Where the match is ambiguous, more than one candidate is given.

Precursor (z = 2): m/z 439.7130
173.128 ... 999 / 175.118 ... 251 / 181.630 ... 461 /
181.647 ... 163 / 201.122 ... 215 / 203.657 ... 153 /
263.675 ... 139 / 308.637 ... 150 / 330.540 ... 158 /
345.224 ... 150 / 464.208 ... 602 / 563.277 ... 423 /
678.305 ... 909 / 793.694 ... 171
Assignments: 173.128 a2, 175.118 y1, 201.122 b2, 464.208 y4, 563.277 y5, 678.305 y6
Peptide: SLDVSSDR
Confidence: 99%
Calculated mass: 877.4141 Da | Bonds covered: 4 of 7 | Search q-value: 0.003 | Order taken from the database: S1-L2, S5-D7

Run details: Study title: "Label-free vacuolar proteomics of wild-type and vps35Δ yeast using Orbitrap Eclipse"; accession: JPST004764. Sample origin: Saccharomyces cerevisiae. Vacuole isolation from stationary-phase cells; digestion with the Preomics iST kit; label-free DDA on an Orbitrap Eclipse with FAIMS (-45/-65 V); Proteome Discoverer search against UniProt yeast, 1% FDR. Recorded for this sample: strain: BY4741; material: isolated vacuoles; genotype: wild type; time: stationary phase. The proteins had been digested by trypsin. Measured on Orbitrap Eclipse (HCD).